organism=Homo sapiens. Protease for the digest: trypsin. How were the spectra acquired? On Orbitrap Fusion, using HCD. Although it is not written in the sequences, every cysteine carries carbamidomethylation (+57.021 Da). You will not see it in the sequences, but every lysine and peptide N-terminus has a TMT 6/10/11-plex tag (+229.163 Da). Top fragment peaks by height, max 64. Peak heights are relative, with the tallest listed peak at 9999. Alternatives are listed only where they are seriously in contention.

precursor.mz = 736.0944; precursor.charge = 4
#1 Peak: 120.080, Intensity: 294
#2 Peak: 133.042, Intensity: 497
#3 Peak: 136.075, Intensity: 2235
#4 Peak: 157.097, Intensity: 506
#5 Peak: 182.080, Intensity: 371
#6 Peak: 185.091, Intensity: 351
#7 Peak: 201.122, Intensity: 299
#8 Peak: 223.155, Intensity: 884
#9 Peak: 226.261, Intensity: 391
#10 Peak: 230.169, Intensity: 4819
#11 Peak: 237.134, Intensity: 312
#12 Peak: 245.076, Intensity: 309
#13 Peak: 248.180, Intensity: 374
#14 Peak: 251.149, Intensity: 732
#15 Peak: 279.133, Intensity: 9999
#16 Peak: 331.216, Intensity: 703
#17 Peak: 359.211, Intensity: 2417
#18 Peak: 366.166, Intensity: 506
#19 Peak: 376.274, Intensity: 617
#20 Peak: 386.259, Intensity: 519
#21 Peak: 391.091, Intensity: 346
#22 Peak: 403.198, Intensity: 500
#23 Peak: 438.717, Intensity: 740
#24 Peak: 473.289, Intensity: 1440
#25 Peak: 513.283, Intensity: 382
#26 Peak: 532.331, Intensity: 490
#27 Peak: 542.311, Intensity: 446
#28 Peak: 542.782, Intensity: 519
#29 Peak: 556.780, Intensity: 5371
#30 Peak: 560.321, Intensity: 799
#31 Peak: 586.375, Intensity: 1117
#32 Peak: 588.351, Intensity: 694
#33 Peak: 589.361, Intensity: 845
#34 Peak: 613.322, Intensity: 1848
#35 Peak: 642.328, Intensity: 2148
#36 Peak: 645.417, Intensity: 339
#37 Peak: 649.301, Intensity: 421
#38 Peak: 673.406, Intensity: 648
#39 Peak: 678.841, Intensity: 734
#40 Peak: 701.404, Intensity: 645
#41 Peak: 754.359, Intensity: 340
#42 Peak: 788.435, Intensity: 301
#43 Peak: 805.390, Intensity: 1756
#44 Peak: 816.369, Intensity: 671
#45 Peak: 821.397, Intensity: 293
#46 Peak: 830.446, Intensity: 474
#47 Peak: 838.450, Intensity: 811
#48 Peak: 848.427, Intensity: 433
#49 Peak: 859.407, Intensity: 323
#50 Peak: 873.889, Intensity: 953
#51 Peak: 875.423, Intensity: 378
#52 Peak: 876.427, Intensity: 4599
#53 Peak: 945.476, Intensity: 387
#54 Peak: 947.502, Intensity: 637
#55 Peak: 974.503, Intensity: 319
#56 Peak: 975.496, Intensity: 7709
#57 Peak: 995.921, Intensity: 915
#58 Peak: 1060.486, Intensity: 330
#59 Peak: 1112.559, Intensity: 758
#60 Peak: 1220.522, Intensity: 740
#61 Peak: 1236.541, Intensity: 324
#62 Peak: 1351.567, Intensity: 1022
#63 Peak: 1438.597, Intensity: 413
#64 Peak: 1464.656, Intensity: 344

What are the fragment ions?
  182.080 y1 +Y
  279.133 y2 +P
  366.166 y3 +S
  838.450 y5 +KD
  359.211 b1 +E
  513.283 b3 +PG
  642.328 b4 +E
  805.390 b5 +Y
  876.427 b6 +A
  975.496 b7 +V
  1112.559 b8 +H
  556.780 b8^2
  613.322 b9^2 +I
  678.841 b10^2 +M
  816.369 b12^2 +CD
  873.889 b13^2 +D
  995.921 b15^2 +ED
  859.407 b18^3 +IKD
  1060.486 y16-NH3^2
  331.216 a1
  848.427 a6
  947.502 a7
  157.097 internal-SP-CO
  185.091 internal-SP
  223.155 internal-HI-CO
  237.134 internal-VH
  245.076 internal-DE
  251.149 internal-HI
  391.091 internal-CDD
  473.289 internal-KD
  542.311 internal-KDS-H2O
  560.321 internal-KDS
  586.375 internal-DIK
  673.406 internal-IKDS
  701.404 internal-DIKD
  133.042 Imm-C(cam)
  136.075 Imm-Y
  230.169 intact tag

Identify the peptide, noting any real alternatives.
- EPGEYAVHIMCDDEDIKDSPY (very high)

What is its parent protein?
Filamin-B (FLNB, O75369), residues 612 to 632.

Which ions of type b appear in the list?
b1, b3, b4, b5, b6, b7, b8, b9, b10, b12, b13, b15 and b18.

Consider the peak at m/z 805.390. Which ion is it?
The annotation at m/z 805.390 is b5, which stands for the first 5 residues (EPGEY), charge 1+.

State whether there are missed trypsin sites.
1 missed, following K17.